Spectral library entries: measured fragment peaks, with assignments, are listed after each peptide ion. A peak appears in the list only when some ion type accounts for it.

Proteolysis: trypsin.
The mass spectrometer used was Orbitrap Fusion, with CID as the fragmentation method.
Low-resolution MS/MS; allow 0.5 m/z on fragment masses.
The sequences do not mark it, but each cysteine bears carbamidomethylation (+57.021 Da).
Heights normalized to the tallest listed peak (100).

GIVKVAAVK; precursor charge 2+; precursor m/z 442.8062
143.1 [10] [a2]
147.1 [6] [y1]
171.2 [9] [b2]
228.2 [6] [y2-18]
246.2 [5] [y2]
270.2 [8] [b3]
317.3 [6] [y3]
357.8 [56] [y7(2+)]
388.3 [9] [y4]
414.3 [8] [y8(2+)]
433.5 [100] [precursor-18(2+)]
487.3 [37] [y5]
488.3 [8] [y5 isotope]
497.5 [8] [b5]
568.4 [10] [b6]
615.5 [40] [y6]
616.5 [15] [y6 isotope]
639.4 [16] [b7]
640.4 [7] [b7 isotope]
714.6 [28] [y7]
715.5 [12] [y7 isotope]
738.5 [24] [b8]
739.5 [9] [b8 isotope]
Chance of being right: 0.99

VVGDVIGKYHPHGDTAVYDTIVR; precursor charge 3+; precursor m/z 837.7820
470.3 [12] [b5]
488.3 [40] [y4]
722.5 [100] [y13(2+)]
738.1 [22] [b14(2+)]
766.5 [30] [y6]
772.0 [78] [y21(3+)]
815.0 [18] [b16-18(2+)]
865.4 [12] [y7]
872.4 [44] [y15(2+)]
936.7 [23] [y8 or y16(2+)]
964.9 [31] [y17(2+)]
1012.6 [30] [b19(2+)]
1021.7 [68] [y18(2+)]
1063.1 [13] [b20(2+)]
1068.7 [57] [b10]
1069.6 [34] [b10 isotope]
1119.9 [12] [b21(2+) or y20-18(2+)]
1128.7 [18] [y20(2+)]
1157.3 [75] [y21(2+)]
1209.7 [39] [y11]
1443.8 [13] [y13]
1444.7 [11] [y13 isotope]
Chance of being right: 0.99

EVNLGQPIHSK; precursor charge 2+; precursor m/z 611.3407
201.2 [2] [a2]
211.2 [4] [b2-18]
234.1 [4] [y2]
325.2 [14] [b3-18]
343.1 [10] [b3]
355.1 [8] [y6(2+)]
371.2 [7] [y3]
372.2 [2] [y3 isotope]
438.2 [7] [b4-18]
456.1 [6] [b4]
497.3 [8] [y9(2+)]
513.3 [2] [b5]
581.4 [36] [y5]
582.4 [9] [y5 isotope]
602.6 [100] [precursor-18(2+)]
624.3 [5] [b6-17]
641.3 [5] [b6]
766.4 [32] [y7]
767.5 [12] [y7 isotope]
879.5 [5] [y8]
880.4 [2] [y8 isotope]
988.4 [3] [b9]
989.6 [2] [b9 isotope]
993.6 [6] [y9]
994.5 [3] [y9 isotope]
Chance of being right: 0.99